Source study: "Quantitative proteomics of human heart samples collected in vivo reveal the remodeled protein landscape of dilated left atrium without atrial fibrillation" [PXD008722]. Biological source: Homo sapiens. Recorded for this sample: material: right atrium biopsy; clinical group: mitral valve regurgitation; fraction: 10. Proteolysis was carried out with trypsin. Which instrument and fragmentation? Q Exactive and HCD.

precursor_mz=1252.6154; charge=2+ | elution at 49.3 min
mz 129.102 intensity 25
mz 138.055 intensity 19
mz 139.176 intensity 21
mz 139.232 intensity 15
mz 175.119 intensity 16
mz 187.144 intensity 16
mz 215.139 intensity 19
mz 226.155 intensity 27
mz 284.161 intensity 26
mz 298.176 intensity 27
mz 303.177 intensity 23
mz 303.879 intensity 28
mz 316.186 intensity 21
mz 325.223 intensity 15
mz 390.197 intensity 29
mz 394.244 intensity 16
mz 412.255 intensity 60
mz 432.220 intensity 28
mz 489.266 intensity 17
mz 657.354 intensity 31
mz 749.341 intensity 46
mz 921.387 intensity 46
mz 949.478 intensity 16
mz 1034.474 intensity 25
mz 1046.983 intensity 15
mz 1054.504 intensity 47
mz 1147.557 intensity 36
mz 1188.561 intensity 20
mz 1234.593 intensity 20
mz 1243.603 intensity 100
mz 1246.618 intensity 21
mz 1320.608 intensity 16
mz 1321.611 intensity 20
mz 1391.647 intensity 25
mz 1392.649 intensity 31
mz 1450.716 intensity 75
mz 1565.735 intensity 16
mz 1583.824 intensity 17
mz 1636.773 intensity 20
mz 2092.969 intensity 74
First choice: KPSVPETEADGFVLLGDTTDEQR
Match probability: 0.99
Competing matches: none
Precursor mass error: +3.4 ppm; Intensity explained: 65%; Backbone bonds with an ion: 14 of 22; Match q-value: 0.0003; Protein match: UBAP1-MVB12-associated (UMA)-domain containing protein 1 (UMAD1, C9J7I0); Location: 13-35; Taxon: Homo sapiens; Neutral mass: 2503.216 Da; Residues the ladder does not order: S3-V4, P5-E8, G11-F12, G16-D17, T18-D20
Assignments:
ion	m/z
y1	175.119
b2	226.155
int PSV	284.161
y2	303.177
b4-H2O	394.244
b4	412.255
y3	432.220
y6	749.341
y8	921.387
y9	1034.474
y19++	1046.983
b10	1054.504
y10	1147.557
y22++	1188.561
precursor-H2O++	1243.603
y11	1246.618
y13	1450.716
y14	1565.735
b15	1583.824
y15	1636.773
y19	2092.969